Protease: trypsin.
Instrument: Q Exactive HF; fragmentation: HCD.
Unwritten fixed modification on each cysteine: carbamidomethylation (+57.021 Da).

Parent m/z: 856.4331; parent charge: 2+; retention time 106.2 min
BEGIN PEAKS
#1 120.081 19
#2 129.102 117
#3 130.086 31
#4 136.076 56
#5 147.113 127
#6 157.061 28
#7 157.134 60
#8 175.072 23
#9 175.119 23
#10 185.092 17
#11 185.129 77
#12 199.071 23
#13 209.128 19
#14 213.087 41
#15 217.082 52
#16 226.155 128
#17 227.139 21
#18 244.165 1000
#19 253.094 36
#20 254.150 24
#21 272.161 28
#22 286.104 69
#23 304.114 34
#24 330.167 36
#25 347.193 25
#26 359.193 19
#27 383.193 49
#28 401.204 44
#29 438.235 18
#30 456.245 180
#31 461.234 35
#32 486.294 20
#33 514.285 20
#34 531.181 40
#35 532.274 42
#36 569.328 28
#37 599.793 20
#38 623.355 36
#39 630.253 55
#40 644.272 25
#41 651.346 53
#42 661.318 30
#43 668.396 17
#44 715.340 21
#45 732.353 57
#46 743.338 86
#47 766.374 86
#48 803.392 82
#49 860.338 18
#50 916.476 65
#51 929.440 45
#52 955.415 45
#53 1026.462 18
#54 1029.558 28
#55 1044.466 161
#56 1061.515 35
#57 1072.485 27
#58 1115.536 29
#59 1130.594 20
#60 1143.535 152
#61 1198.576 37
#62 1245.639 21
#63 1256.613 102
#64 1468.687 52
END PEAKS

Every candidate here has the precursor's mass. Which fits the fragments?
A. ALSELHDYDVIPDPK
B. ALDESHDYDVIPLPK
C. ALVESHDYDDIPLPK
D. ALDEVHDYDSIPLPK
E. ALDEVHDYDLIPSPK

Selected: A, ALSELHDYDVIPDPK. Looking at matched b and y ions, we get 20 for A, 4 for B, 4 for C, 4 for D and 4 for E.

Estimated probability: 0.99
Interpreted peaks: 129.102 -> y1-18, 130.086 -> y1-17, 136.076 -> Y immonium, 147.113 -> y1, 157.134 -> a2, 185.092 -> int. PD-28, 185.129 -> b2, 199.071 -> int. SE-18, 213.087 -> int. PD, 217.082 -> int. SE, 226.155 -> y2-18, 227.139 -> y2-17, 244.165 -> y2, 253.094 -> int. HD, 254.150 -> b3-18, 272.161 -> b3, 330.167 -> int. LSE, 359.193 -> y3, 383.193 -> b4-18, 401.204 -> b4, 438.235 -> y4-18, 456.245 -> y4, 486.294 -> a5, 514.285 -> b5, 531.181 -> int. HDYD, 569.328 -> y5, 599.793 -> y10^2, 623.355 -> a6, 651.346 -> b6, 668.396 -> y6, 766.374 -> b7, 929.440 -> b8, 1026.462 -> b9-18, 1044.466 -> b9, 1061.515 -> y9, 1115.536 -> a10, 1143.535 -> b10, 1198.576 -> y10, 1256.613 -> b11, 1468.687 -> b13